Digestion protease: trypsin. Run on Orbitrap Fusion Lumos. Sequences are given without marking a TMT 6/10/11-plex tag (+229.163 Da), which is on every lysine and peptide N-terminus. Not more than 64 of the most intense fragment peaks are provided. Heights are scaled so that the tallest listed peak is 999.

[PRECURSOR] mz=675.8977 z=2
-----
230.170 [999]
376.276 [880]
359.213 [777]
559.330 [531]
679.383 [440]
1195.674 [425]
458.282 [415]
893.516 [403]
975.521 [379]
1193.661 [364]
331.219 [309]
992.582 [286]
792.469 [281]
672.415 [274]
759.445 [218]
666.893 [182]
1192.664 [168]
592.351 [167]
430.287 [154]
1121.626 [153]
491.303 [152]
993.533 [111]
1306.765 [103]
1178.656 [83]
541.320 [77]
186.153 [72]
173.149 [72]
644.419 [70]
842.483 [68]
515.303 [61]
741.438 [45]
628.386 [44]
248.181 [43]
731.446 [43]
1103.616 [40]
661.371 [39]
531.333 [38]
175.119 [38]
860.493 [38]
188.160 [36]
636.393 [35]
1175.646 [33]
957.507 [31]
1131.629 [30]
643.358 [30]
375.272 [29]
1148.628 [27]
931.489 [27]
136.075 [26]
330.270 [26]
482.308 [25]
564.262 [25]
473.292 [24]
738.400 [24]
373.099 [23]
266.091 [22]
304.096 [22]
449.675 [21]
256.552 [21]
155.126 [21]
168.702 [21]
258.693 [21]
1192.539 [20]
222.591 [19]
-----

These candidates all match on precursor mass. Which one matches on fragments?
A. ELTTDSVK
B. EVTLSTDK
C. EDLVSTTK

Answer: B
Compare the matched b and y ions: 4 for A, 14 for B and 4 for C.

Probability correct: 99%
Identified fragments:
m/z 230.170: cleaved tag
m/z 331.219: a1
m/z 359.213: b1
m/z 376.276: y1
m/z 430.287: a2
m/z 458.282: b2
m/z 473.292: y2-H2O
m/z 491.303: y2
m/z 531.333: a3
m/z 541.320: b3-H2O
m/z 559.330: b3
m/z 592.351: y3
m/z 644.419: a4
m/z 661.371: y4-H2O
m/z 666.893: precursor-H2O^2+
m/z 672.415: b4
m/z 679.383: y4
m/z 741.438: b5-H2O
m/z 759.445: b5
m/z 792.469: y5
m/z 842.483: b6-H2O
m/z 860.493: b6
m/z 893.516: y6
m/z 957.507: b7-H2O
m/z 975.521: b7
m/z 992.582: y7